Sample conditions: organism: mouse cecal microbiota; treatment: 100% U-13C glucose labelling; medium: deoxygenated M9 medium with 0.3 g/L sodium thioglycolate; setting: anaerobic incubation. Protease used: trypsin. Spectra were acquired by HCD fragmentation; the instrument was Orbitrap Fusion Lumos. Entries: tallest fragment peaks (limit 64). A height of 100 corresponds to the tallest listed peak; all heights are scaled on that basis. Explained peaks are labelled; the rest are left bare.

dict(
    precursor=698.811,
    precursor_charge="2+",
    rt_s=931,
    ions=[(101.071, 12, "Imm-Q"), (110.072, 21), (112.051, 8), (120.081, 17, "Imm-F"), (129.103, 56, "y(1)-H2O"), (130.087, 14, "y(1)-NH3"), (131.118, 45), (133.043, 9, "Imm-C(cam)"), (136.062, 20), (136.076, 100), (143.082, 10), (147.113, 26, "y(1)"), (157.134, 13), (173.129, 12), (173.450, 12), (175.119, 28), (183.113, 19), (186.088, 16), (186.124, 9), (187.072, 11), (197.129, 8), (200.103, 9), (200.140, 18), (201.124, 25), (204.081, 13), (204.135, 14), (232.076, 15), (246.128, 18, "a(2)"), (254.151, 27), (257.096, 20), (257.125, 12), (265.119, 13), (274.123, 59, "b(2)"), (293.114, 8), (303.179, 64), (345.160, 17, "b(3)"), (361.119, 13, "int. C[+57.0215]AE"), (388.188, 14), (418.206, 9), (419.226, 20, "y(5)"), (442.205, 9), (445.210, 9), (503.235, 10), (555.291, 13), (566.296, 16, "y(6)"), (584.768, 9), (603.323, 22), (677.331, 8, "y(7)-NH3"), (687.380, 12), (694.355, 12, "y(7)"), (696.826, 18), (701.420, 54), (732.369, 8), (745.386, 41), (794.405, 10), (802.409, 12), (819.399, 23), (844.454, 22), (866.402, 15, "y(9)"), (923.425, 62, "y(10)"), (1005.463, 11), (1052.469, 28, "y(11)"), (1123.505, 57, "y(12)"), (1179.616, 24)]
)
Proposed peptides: {"LC[+57.0215]AEGGDQFGGGTK": "near certain"}
Mods: carbamidomethylation on C2 | Chemical formula: C57H89N17O22S | Matched intensity: 34% | Backbone bonds with an ion: 8 of 13 | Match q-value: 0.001 | Termini: one end was not made by the enzyme | Stretches of unproven order: L1-C2, G6-D7, G10-T13